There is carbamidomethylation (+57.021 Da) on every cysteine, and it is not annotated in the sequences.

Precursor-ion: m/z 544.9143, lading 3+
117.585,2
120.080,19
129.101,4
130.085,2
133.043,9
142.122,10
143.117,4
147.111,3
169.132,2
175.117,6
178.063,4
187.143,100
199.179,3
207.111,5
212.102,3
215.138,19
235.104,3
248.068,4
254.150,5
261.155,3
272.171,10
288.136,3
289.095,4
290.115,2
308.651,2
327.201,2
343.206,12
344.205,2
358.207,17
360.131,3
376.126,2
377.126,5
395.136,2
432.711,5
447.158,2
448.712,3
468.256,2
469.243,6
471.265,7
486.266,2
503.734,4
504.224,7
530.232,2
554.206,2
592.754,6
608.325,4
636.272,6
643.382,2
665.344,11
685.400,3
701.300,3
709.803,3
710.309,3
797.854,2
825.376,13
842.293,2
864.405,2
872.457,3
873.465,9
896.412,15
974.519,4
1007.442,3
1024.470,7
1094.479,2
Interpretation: TIFSCQACGHQAPR
Confidence: 99%
Competing matches: -
Mods: only the fixed ones | Theoretical neutral mass: 1631.7297 Da | Matched intensity: 67% | Bonds covered: 12 of 13 | Protein: DNA repair protein RadA (radA, A0A0K2GBC9) | Species: Nitrospira moscoviensis | Neutral mass: 1631.721 Da
Identified fragments: 120.080 imm F | 133.043 imm C(cam) | 175.117 y1 | 187.143 a2 | 215.138 b2 | 248.068 SC internal | 272.171 y2 | 289.095 CQ internal | 343.206 y3 | 360.131 CQA internal | 376.126 SCQ internal | 377.126 FSC-H2O internal | 395.136 FSC internal | 448.712 y8²⁺ | 471.265 y4 | 504.224 y9-NH3²⁺ | 592.754 y10²⁺ | 608.325 y5 | 636.272 y11²⁺ | 665.344 y6 | 709.803 y12²⁺ | 710.309 y12²⁺+i | 825.376 y7 | 896.412 y8 | 1007.442 y9-NH3 | 1024.470 y9

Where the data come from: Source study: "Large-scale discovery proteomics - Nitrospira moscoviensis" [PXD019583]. Sample: Nitrospira moscoviensis. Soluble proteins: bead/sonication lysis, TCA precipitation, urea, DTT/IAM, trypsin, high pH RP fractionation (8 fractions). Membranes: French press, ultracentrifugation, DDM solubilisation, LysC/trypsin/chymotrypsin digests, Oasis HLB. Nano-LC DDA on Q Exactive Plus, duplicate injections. Conditions of this sample: run type: fraction series; strain: M-1; genome: NZ_CP011801.1; material: cells; medium: NOB mineral salts medium with nitrite; setting: membrane bioreactor, steady state; extract: soluble protein fraction, high pH reversed-phase fractionated; fraction: high pH fraction 5. Digested with trypsin.